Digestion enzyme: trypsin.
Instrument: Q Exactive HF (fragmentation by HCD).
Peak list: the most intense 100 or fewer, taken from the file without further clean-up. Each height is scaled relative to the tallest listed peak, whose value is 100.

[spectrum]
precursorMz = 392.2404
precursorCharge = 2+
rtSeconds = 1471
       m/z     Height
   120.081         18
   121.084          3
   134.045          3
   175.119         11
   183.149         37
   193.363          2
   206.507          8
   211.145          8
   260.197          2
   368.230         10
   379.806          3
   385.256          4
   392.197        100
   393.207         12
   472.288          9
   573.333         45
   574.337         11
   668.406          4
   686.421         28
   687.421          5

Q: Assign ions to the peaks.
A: y1 = 175.12, a2 = 183.15, b2 = 211.15, y3-NH3 = 368.23, y3 = 385.26, y4 = 472.29, y5 = 573.33, y5 isotope = 574.34, y6-H2O = 668.41, y6 = 686.42, y6 isotope = 687.42

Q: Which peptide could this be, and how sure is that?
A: PLTSPLR
Probability correct: 99%

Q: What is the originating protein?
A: Protein PRRC2A (PRRC2A, P48634), residues 805 to 811.

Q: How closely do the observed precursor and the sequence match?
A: The error is +1.5 ppm relative to the theoretical m/z of 392.2398.

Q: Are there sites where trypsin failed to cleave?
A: Missed cleavages: none.

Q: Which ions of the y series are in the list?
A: y1, y3, y4, y5 and y6.